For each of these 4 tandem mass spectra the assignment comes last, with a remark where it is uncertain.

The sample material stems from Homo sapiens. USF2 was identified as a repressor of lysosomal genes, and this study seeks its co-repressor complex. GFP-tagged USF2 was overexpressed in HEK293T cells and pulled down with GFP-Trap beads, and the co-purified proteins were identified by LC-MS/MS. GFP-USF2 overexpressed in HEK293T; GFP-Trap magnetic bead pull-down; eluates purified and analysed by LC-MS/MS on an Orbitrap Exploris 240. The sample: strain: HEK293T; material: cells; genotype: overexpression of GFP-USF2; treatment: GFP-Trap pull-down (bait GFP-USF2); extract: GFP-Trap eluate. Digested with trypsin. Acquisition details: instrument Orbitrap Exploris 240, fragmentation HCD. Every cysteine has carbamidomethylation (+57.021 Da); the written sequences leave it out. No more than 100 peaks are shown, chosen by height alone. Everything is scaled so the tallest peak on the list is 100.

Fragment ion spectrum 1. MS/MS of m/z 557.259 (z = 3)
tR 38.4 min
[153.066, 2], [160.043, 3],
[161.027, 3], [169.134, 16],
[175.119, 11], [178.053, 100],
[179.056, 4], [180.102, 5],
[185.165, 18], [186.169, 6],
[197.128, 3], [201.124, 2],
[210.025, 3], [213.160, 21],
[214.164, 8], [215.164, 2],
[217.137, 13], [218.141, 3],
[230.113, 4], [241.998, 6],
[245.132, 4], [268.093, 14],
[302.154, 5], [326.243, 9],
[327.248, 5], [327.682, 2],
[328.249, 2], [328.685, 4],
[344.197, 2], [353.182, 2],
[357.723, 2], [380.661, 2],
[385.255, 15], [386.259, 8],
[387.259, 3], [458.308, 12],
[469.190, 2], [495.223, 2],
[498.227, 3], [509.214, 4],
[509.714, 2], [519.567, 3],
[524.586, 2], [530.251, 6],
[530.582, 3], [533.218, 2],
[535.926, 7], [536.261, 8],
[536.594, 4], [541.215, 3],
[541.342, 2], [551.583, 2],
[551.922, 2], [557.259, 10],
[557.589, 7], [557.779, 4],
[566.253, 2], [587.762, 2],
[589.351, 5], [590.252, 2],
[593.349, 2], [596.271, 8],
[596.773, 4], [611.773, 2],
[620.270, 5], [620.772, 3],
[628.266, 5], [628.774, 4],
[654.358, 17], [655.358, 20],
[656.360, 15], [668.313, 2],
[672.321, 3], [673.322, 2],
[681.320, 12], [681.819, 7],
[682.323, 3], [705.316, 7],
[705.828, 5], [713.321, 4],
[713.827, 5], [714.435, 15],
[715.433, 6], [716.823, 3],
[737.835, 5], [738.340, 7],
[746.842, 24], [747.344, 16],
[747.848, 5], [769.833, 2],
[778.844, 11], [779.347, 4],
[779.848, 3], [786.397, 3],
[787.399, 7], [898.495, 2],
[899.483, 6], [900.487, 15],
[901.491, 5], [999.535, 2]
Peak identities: y1 +R 175.12, y4 +GLL 458.31, y10++ 628.27, y12++ +GI 713.32, y13++ +M 778.84, y13+++ 519.57, b2 +IM 245.13, b3 +G 302.15, y10-CH4SO++ 596.27, y12-CH4SO++ 681.32, y13-CH4SO++ 746.84, y13-H2O++ 769.83, a2 217.14, parent-CH4SO+++ 535.93, parent-NH3+++ 551.58, parent+++ 557.26, a2 13C 218.14, parent-CH4SO+++ 13C 536.26, parent-CH4SO+++ 13C2 536.59, parent-NH3+++ 13C 551.92, parent+++ 13C 557.59, y10-CH4SO++ 13C 596.77, y12-CH4SO++ 13C 681.82, y12-CH4SO++ 13C2 682.32, y12++ 13C 713.83, y13-CH4SO++ 13C 747.34, y13-CH4SO++ 13C2 747.85, y13++ 13C 779.35, y13++ 13C2 779.85
Top candidate: IMGIPEEEQM(ox)GLLR, carrying a calcium ion in place of two protons (+37.947 Da) at an undetermined site 25%; else IMGIP(ox)EEEQMGLLR + a calcium ion in place of two protons (+37.947 Da) (site open) 10%; else IM(ox)GIPEEEQMGLLR with a calcium ion in place of two protons (+37.947 Da) (unlocalised) 5%

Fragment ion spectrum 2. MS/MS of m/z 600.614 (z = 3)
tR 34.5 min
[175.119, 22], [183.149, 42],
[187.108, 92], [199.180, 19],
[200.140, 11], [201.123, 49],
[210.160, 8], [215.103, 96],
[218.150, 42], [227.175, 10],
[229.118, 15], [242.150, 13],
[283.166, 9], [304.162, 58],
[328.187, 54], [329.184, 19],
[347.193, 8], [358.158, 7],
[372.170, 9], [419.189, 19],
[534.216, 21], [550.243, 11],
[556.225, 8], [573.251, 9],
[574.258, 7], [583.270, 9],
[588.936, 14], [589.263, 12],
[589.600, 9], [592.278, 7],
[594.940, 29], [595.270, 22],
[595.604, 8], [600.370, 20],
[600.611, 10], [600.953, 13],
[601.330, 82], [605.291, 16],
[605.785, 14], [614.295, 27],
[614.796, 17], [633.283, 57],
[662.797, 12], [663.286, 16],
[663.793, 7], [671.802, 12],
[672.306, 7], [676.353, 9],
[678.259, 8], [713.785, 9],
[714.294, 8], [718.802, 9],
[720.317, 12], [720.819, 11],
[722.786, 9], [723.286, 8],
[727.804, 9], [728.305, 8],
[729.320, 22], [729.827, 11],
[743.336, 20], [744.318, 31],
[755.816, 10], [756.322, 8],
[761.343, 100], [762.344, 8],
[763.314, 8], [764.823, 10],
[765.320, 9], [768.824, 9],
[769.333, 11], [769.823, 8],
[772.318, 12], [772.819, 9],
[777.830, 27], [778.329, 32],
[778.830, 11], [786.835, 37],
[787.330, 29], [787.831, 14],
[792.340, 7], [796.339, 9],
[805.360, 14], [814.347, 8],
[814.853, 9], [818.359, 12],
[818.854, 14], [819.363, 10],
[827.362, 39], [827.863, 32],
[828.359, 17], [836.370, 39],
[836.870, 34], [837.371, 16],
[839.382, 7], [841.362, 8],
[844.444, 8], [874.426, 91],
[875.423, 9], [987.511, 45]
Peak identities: y2 +AK 218.15, y3 +E 347.19, y6 +SLE 676.35, y11++ 614.30, y12++ +D 671.80, y13++ +D 729.32, y14++ +D 786.84, y15++ +V 836.37, b5 573.25, b12++ 662.80, b15++ +EEA 827.36, y2-H2O 200.14, y2-NH3 201.12, y3-H2O 329.18, y11-H2O++ 605.29, y11-NH3++ 605.79, y12-NH3++ 663.29, y13-H2O++ 720.32, y14-H2O++ 777.83, y14-NH3++ 778.33, b2-H2O 210.16, b5-NH3 556.23, b13-NH3++ 718.80, b15-H2O++ 818.36, b15-NH3++ 818.85, parent-NH3+++ 594.94, parent+++ 600.61, b5 13C 574.26, parent-NH3+++ 13C 595.27, parent-NH3+++ 13C2 595.60, y11++ 13C 614.80, y12-NH3++ 13C 663.79, y12++ 13C 672.31, y13-H2O++ 13C 720.82, y13++ 13C 729.83, y14-NH3++ 13C 778.83, y14++ 13C 787.33, y14++ 13C2 787.83, b15-NH3++ 13C 819.36, b15++ 13C 827.86, b15++ 13C2 828.36, y15++ 13C 836.87, y15++ 13C2 837.37
Top candidate: KVDDDLGTIESLEEAK and a calcium ion in place of two protons (+37.947 Da), position not fixed by the fragments 90%

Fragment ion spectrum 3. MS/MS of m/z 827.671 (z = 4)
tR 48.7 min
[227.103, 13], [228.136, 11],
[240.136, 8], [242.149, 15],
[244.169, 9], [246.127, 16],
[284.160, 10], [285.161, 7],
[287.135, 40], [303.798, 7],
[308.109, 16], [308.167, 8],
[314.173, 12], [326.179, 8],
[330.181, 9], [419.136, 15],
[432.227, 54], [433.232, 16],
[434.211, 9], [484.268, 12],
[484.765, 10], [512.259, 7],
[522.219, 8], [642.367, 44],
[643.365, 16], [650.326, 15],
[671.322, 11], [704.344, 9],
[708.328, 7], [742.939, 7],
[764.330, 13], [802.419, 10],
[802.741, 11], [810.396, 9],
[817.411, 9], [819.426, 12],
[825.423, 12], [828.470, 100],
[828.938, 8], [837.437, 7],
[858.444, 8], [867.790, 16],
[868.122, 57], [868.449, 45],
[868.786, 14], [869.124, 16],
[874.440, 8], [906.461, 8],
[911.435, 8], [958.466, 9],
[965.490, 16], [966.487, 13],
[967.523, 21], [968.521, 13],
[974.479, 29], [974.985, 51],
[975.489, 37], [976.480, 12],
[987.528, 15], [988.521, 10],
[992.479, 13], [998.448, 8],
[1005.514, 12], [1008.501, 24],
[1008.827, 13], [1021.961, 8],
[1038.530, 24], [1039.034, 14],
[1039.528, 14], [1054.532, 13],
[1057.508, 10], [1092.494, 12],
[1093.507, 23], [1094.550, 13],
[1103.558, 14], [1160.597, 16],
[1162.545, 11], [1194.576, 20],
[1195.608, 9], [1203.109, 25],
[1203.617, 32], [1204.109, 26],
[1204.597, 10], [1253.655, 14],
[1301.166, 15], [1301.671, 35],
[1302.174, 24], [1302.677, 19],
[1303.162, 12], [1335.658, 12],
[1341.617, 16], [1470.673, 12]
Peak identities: -
Top candidate: unknown

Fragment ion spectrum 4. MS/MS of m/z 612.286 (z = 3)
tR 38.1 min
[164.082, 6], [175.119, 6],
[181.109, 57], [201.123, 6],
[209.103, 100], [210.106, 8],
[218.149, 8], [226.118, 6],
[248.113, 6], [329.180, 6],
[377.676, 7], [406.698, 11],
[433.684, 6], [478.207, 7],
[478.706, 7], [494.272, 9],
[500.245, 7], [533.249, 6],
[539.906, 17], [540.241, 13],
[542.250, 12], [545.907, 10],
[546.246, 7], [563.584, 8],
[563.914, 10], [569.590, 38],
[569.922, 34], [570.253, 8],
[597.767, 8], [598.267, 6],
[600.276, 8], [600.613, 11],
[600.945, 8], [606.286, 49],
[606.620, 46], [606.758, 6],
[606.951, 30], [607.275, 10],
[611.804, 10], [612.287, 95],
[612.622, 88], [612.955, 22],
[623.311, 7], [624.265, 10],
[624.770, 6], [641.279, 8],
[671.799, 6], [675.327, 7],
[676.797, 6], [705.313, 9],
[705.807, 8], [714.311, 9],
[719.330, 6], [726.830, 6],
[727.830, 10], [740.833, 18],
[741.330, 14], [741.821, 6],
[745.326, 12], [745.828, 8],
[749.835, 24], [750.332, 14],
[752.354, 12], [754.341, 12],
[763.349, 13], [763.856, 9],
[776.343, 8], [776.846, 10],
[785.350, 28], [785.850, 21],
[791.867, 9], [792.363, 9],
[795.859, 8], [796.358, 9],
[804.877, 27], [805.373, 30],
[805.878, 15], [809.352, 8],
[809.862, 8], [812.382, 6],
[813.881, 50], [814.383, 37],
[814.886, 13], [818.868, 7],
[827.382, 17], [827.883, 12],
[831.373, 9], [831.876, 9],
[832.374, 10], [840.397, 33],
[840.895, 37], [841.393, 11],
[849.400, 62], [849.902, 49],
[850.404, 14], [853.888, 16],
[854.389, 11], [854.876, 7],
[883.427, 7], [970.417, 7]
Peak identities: y2 +AK 218.15, y8 970.42, y9++ +L 542.25, y12++ +LEE 727.83, y13++ +A 763.35, y14++ +T 813.88, y15++ +A 849.40, b2 +HA 209.10, b5 +TAL 494.27, b6 +E 623.31, b7 +E 752.35, b11++ 624.27, b13++ +LE 745.33, b14++ +Q 809.35, y2-NH3 201.12, y3-NH3 329.18, y7-NH3++ 433.68, y9-H2O++ 533.25, y10-H2O++ 597.77, y12-NH3++ 719.33, y13-H2O++ 754.34, y14-H2O++ 804.88, y14-NH3++ 805.37, y15-H2O++ 840.40, y15-NH3++ 840.90, b12-H2O++ 671.80, a2 181.11, parent-H2O+++ 606.29, parent+++ 612.29, b2 13C 210.11, y10-H2O++ 13C 598.27, parent-H2O+++ 13C 606.62, parent-H2O+++ 13C2 606.95, parent+++ 13C 612.62, parent+++ 13C2 612.96, b11++ 13C 624.77, b13++ 13C 745.83, y13++ 13C 763.86, y14-NH3++ 13C 805.88, y14++ 13C 814.38, y14++ 13C2 814.89, y15-NH3++ 13C 841.39, y15++ 13C 849.90, y15++ 13C2 850.40
Top candidate: HATALEELSEQLEQAK + a calcium ion in place of two protons (+37.947 Da) (site open) 90%